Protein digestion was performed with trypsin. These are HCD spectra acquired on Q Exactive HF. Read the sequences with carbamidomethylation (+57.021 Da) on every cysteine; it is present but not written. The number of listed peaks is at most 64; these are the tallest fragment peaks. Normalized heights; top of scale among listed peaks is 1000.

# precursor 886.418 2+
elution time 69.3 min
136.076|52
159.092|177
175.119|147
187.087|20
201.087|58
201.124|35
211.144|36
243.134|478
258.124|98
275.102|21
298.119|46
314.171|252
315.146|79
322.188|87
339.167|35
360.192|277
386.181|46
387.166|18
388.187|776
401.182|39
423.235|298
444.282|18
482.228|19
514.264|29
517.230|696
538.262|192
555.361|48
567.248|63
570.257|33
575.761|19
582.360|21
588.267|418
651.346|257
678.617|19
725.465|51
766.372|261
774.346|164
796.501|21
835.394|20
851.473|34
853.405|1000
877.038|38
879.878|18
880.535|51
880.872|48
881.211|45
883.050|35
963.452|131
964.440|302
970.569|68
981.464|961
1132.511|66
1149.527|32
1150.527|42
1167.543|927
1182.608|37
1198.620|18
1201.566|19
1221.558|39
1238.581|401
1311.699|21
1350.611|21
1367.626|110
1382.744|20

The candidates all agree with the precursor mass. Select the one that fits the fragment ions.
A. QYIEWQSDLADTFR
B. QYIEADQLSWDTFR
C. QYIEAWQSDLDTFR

Choice C (QYIEAWQSDLDTFR). In terms of matched b and y ions, the counts are 6 for A, 7 for B and 11 for C.

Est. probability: 99%
Identified fragments: 175.119 is y1; 322.188 is y2; 423.235 is y3; 538.262 is y4; 651.346 is y5; 766.372 is y6; 853.405 is y7; 981.464 is y8; 1167.543 is y9; 1238.581 is y10; 1367.626 is y11; 835.394 is y7-H2O; 963.452 is y8-H2O; 964.440 is y8-NH3; 482.228 is y8-H2O^2+; 1149.527 is y9-H2O; 1150.527 is y9-NH3; 575.761 is y9-NH3^2+; 1221.558 is y10-NH3; 275.102 is b2-NH3; 388.187 is b3-NH3; 517.230 is b4-NH3; 588.267 is b5-NH3; 774.346 is b6-NH3; 201.087 is int(EA); 243.134 is int(IE); 258.124 is int(AW); 314.171 is int(IEA); 315.146 is int(WQ); 386.181 is int(AWQ); 387.166 is int(EAW); 136.076 is imm(Y); 159.092 is imm(W)